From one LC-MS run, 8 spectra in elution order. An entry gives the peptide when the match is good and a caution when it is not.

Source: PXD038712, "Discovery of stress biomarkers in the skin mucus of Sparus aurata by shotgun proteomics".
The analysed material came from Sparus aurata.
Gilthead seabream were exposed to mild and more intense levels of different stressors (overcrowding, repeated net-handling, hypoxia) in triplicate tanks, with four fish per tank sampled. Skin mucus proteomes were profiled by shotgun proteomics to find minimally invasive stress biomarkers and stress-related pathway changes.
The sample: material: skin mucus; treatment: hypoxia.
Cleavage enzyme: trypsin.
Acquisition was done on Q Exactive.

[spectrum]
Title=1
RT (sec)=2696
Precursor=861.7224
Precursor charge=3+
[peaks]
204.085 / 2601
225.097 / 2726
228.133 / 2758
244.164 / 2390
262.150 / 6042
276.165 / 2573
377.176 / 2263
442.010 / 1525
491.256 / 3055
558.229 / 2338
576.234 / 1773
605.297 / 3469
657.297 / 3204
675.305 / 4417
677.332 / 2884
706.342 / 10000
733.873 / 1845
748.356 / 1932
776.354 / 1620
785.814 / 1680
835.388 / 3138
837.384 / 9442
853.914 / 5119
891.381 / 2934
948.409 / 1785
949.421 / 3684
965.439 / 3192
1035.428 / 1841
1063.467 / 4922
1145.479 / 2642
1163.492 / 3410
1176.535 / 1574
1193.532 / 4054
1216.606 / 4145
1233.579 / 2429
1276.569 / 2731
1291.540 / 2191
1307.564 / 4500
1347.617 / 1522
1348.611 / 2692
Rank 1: no peptide assigned

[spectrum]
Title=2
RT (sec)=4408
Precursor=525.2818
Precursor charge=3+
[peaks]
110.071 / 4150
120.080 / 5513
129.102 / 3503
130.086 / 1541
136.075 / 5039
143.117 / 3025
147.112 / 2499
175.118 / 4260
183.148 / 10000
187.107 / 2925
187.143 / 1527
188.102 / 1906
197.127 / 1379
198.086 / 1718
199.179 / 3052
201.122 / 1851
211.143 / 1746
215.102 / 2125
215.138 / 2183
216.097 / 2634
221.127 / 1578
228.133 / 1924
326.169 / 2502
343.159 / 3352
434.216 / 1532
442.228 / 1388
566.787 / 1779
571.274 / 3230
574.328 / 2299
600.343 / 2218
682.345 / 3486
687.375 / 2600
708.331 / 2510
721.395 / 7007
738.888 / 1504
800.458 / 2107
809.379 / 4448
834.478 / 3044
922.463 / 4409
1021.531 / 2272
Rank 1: unassigned

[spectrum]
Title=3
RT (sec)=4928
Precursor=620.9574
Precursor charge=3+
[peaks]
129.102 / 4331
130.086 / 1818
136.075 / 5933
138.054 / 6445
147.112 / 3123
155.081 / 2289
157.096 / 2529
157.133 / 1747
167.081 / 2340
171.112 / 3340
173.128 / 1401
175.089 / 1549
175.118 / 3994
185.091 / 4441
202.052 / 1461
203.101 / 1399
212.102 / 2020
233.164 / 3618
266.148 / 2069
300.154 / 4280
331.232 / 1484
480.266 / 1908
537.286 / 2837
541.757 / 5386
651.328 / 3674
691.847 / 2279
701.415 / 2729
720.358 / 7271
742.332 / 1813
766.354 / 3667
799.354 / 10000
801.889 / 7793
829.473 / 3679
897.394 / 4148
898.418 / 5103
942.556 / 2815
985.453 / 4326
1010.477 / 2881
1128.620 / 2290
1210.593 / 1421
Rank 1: no peptide assigned

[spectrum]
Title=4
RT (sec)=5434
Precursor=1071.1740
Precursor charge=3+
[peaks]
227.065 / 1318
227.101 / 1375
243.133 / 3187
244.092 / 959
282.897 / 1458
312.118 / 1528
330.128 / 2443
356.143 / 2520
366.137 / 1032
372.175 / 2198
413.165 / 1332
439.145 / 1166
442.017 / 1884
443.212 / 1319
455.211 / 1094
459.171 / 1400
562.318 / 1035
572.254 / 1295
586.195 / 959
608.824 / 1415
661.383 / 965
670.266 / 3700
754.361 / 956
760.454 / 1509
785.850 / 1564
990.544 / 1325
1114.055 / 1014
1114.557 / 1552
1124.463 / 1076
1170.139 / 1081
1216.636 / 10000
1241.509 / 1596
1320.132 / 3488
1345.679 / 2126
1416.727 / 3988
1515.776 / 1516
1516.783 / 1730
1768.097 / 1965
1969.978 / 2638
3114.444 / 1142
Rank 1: unknown

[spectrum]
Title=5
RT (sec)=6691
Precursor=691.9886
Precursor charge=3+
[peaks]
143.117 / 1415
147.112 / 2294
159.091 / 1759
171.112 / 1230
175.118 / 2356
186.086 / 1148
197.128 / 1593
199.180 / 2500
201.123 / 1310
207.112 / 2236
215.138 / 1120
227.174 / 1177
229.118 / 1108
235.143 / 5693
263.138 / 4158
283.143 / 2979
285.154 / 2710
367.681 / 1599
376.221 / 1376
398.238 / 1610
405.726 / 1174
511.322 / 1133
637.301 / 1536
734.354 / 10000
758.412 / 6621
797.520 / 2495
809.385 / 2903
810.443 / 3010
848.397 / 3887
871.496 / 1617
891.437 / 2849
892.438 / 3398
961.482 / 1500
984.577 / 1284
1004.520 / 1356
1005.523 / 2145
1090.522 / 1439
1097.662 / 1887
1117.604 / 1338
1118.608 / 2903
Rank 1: unidentified

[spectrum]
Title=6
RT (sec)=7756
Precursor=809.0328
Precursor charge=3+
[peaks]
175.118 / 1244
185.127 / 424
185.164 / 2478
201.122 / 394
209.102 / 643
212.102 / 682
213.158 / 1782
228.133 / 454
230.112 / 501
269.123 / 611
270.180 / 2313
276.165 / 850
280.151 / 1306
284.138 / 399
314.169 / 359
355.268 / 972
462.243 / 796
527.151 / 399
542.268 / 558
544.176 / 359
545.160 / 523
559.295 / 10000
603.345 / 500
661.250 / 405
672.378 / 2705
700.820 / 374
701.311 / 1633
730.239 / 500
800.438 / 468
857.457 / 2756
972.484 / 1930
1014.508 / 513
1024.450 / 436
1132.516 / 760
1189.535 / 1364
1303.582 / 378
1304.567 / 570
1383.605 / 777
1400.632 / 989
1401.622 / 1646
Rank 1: not identified

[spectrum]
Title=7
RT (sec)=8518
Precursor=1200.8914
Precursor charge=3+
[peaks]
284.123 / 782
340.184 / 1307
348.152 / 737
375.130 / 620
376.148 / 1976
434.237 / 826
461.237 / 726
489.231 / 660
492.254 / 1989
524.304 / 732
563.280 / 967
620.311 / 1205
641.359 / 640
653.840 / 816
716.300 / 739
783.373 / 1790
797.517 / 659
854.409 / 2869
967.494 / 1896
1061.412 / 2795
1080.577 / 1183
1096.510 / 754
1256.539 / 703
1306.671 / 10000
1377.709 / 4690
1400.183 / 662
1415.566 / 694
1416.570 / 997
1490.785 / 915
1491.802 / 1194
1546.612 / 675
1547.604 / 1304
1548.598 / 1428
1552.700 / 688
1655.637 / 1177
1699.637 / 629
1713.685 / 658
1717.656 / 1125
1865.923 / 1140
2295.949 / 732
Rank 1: not identified

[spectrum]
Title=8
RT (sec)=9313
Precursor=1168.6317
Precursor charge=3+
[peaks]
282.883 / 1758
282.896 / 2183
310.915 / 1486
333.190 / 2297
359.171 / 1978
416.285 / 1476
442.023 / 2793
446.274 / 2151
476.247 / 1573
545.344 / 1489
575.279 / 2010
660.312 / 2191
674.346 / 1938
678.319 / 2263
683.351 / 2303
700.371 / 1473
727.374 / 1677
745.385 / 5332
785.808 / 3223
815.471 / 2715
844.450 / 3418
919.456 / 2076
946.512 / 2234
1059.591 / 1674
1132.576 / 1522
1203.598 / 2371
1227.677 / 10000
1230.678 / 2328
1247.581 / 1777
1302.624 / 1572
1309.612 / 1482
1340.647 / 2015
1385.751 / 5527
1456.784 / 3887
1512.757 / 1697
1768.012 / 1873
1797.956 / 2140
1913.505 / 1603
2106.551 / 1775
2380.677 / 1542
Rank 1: no reliable match